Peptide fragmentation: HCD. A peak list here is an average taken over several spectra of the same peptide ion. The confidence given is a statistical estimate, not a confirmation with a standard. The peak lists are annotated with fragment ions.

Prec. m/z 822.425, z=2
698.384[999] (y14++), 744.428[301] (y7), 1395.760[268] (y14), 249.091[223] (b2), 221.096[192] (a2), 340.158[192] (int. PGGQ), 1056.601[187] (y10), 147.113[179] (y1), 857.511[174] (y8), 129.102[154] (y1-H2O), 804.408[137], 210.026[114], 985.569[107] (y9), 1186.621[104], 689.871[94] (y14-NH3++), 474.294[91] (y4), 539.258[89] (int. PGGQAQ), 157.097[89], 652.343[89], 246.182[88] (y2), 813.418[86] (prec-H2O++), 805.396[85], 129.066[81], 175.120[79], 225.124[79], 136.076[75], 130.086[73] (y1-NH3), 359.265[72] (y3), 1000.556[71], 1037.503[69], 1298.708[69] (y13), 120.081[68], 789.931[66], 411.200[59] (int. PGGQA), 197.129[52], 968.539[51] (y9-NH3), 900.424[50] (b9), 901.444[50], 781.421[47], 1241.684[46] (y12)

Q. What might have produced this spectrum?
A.
* M(+15.99)TPGGQAQIGNVDLVK, 99%

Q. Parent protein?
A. DNA-binding transcriptional dual regulator NagC (nagC, P0AF20), residues 1 to 16.

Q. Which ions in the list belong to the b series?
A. b2 and b9.